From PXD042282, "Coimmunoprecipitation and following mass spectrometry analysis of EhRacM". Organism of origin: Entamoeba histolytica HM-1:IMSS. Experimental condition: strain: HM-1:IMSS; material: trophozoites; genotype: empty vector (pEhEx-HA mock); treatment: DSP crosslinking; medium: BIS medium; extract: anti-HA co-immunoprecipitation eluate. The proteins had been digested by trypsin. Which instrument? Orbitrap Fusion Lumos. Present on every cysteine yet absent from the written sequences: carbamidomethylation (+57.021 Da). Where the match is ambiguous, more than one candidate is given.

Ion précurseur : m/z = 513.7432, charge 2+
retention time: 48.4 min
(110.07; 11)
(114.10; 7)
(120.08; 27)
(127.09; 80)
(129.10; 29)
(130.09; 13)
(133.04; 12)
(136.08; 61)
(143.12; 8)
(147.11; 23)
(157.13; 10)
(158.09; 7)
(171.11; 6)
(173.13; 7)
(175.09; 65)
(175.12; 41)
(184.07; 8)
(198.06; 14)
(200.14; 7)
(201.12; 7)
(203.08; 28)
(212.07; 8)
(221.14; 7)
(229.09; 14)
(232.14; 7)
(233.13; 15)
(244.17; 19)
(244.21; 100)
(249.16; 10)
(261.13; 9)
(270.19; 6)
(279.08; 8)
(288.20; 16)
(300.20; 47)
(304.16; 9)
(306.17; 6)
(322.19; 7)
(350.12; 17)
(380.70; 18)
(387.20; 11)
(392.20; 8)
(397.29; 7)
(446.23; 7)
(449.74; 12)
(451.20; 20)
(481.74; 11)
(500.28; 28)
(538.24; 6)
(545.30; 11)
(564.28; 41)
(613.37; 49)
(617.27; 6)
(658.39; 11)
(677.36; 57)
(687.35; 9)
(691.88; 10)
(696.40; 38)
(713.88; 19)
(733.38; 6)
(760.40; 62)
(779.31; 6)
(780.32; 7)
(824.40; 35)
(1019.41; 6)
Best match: AMM[+15.9949]LLM[+15.9949]ER (very strong, 99%)
Mods: oxidation on M3 and oxidation on M6; Chemical formula: C41H75N11O13S3; Matched intensity: 38%; Protein match: Threonine dehydratase, putative (EHI_049910, C4LUI9); Residues: 292-299; Species: Entamoeba histolytica; Measured neutral mass: 1025.472 Da; Order not shown by the fragments: A1-M2
Peak annotations: 175.12 = y1, 304.16 = y2, 451.20 = y3, 564.28 = y4, 677.36 = y5, 824.40 = y6, 203.08 = b2, 350.12 = b3, 158.09 = y1-NH3, 387.20 = y3-CH4SO, 500.28 = y4-CH4SO, 613.37 = y5-CH4SO, 760.40 = y6-CH4SO, 175.09 = a2, 481.74 = prec-CH4SO 2+